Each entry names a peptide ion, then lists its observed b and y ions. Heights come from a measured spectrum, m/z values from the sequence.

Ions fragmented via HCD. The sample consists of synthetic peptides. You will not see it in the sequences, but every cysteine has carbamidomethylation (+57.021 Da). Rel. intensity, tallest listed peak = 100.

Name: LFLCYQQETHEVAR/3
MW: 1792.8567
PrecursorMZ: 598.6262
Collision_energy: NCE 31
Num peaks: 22
175.119 92 y1
246.156 20 y2
261.160 100 b2
345.224 23 y3
356.690 2 y6^2+
374.244 8 b3
474.267 13 y4
549.270 13 y9^2+
611.326 18 y5
630.802 63 y10^2+
710.817 65 y11^2+
712.374 34 y6
725.327 5 b11^2+
767.359 45 y12^2+
810.380 1 b13^2+
825.396 8 b6
840.894 14 y13^2+
841.416 28 y7
953.455 6 b7
969.475 34 y8
1097.533 15 y9
1260.597 10 y10

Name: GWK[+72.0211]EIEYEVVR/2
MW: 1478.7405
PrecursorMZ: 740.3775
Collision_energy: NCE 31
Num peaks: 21
175.119 39 y1
244.108 54 b2
274.187 8 y2
333.184 1 y5^2+
373.256 17 y3
444.224 53 b3
454.248 5 y7^2+
502.298 12 y4
573.267 13 b4
618.827 8 y9^2+
653.322 1 b10^2+
665.362 41 y5
711.867 1 y10^2+
794.404 71 y6
815.393 4 b6
907.488 82 y7
978.457 1 b7
1036.531 100 y8
1206.568 1 b9
1236.647 40 y9
1305.636 1 b10

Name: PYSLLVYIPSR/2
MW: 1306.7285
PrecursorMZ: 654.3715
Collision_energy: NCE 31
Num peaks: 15
175.119 17 y1
261.123 44 b2
348.155 62 b3
359.204 29 y3
461.239 22 b4
472.288 17 y4
574.324 19 b5
635.351 81 y5
673.392 6 b6
734.420 91 y6
836.455 4 b7
847.504 90 y7
960.588 19 y8
1047.620 100 y9
1210.683 29 y10

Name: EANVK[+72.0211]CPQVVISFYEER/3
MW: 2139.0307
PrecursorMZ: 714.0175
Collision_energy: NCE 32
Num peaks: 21
175.119 37 y1
201.087 12 b2
304.162 56 y2
315.130 13 b3
372.172 7 y5^2+
387.676 1 b6^2+
414.198 14 b4
433.204 6 y3
521.764 5 y8^2+
596.267 38 y4
614.314 27 b5
635.327 4 y10^2+
683.854 5 y11^2+
743.336 29 y5
830.368 68 y6
943.452 100 y7
1042.520 31 y8
1098.525 2 b9
1141.589 9 y9
1310.677 2 b11
1366.700 3 y11

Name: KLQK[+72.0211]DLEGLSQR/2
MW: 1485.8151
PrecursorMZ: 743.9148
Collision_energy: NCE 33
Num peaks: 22
175.119 35 y1
242.186 15 b2
303.178 7 y2
370.245 16 b3
390.210 29 y3
503.294 10 y4
560.315 71 y5
570.361 10 b4
623.325 12 y10^2+
679.867 3 y11^2+
685.388 19 b5
689.358 41 y6
798.472 5 b6
802.442 65 y7
917.469 99 y8
927.515 7 b7
984.536 3 b8
1097.620 17 b9
1117.585 100 y9
1245.643 89 y10
1312.711 2 b11
1358.727 64 y11

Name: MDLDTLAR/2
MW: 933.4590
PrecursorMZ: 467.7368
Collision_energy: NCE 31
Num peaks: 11
175.119 74 y1
246.156 11 y2
247.075 52 b2
288.161 2 y5^2+
344.703 2 y6^2+
359.240 10 y3
360.159 7 b3
460.288 51 y4
575.315 72 y5
688.399 68 y6
803.426 100 y7

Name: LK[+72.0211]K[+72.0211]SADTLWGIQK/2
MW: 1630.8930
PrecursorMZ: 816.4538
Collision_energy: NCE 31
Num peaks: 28
147.113 18 y1
275.171 28 y2
314.207 100 b2
388.255 9 y3
444.737 1 b7^2+
445.277 63 y4
480.761 1 y8^2+
501.279 2 b8^2+
514.324 47 b3
594.319 1 b9^2+
601.356 2 b4
622.830 3 b10^2+
631.356 43 y5
659.854 7 y11^2+
672.393 4 b5
679.372 1 b11^2+
744.440 8 y6
759.912 15 y12^2+
787.420 1 b6
845.488 12 y7
888.467 3 b7
960.515 25 y8
1001.551 2 b8
1031.552 23 y9
1118.584 75 y10
1187.631 2 b9
1244.652 1 b10
1318.700 60 y11

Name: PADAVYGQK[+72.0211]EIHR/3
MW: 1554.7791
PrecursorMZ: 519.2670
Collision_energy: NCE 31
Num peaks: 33
156.593 14 y2^2+
169.097 68 b2
175.119 95 y1
213.135 3 y3^2+
277.656 2 y4^2+
284.124 84 b3
312.178 71 y2
355.161 83 b4
377.714 30 y5^2+
425.262 55 y3
441.743 4 y6^2+
454.230 76 b5
470.254 29 y7^2+
501.748 7 b9^2+
551.786 83 y8^2+
554.305 98 y4
601.320 19 y9^2+
617.293 20 b6
636.838 11 y10^2+
674.314 8 b7
691.341 11 b12^2+
694.352 33 y11^2+
729.870 16 y12^2+
754.421 100 y5
802.373 15 b8
882.479 20 y6
939.501 97 y7
1002.489 4 b9
1102.564 64 y8
1131.532 3 b10
1201.632 3 y9
1244.616 1 b11
1272.670 1 y10

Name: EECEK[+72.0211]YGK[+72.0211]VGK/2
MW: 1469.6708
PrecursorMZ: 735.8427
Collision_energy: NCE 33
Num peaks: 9
147.113 45 y1
204.134 79 y2
259.092 18 b2
303.203 57 y3
503.319 21 y4
560.340 94 y5
723.404 100 y6
923.520 55 y7
1052.562 27 y8

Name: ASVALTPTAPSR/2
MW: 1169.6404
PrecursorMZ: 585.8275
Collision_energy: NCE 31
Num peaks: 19
159.076 10 b2
175.119 58 y1
258.145 47 b3
262.151 2 y2
314.674 8 y6^2+
329.182 36 b4
359.204 15 y3
365.198 4 y7^2+
430.241 7 y4
442.266 6 b5
531.289 5 y5
543.314 5 b6
628.341 100 y6
729.389 69 y7
812.451 1 b9
842.473 21 y8
913.510 18 y9
996.536 3 b11
1012.579 1 y10

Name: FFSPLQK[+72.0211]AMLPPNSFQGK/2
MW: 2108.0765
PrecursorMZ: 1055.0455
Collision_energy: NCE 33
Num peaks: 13
147.113 3 y1
204.134 3 y2
295.144 4 b2
332.193 4 y3
479.261 2 y4
566.293 4 y5
680.336 4 y6
777.389 11 y7
874.442 100 y8
987.526 7 y9
1118.566 5 y10
1189.603 7 y11
1389.719 3 y12

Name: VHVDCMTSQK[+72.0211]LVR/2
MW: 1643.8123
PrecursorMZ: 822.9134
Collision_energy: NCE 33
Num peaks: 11
175.119 21 y1
237.135 100 b2
274.187 3 y2
336.203 27 b3
387.271 3 y3
451.230 7 b4
587.388 3 y4
715.446 5 y5
802.478 10 y6
903.526 13 y7
1034.566 14 y8

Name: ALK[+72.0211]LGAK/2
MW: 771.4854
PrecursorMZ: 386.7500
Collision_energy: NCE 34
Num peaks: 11
147.113 45 y1
185.128 16 b2
218.150 20 y2
275.171 83 y3
294.689 3 y5^2+
351.231 4 y6^2+
385.245 16 b3
388.255 80 y4
555.350 1 b5
588.372 100 y5
701.456 18 y6